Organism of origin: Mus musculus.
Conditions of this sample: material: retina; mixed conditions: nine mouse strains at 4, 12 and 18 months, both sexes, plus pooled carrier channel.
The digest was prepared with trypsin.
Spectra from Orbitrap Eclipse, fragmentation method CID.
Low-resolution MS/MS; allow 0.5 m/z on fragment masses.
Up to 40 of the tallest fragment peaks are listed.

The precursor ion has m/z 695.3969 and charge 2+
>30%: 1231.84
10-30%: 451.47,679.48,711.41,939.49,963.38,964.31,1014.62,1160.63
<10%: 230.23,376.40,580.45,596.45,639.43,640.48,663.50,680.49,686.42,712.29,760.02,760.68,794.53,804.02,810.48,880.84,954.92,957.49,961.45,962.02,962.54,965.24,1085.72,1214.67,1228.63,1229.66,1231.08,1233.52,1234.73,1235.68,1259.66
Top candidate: [+304.2071]-AGYDVEK[+304.2071] [high]
Modified residues: a TMTpro tag on the N-terminus and a TMTpro tag on K7 | Precursor error: -0.3 ppm | Intensity explained: 38% | Bonds covered: 6 of 6 | Observed mass: 1388.779 Da | Cleavage: one end was not made by the enzyme
Fragment assignments: b1 = 376.40; y1 = 451.47; y2 = 580.45; b3 = 596.45; y3 = 679.48; y3+i = 680.49; precursor-H2O^2 = 686.42; b4 = 711.41; b4+i = 712.29; y4 = 794.53; b5 = 810.48; b6 = 939.49; y5 = 957.49; y6 = 1014.62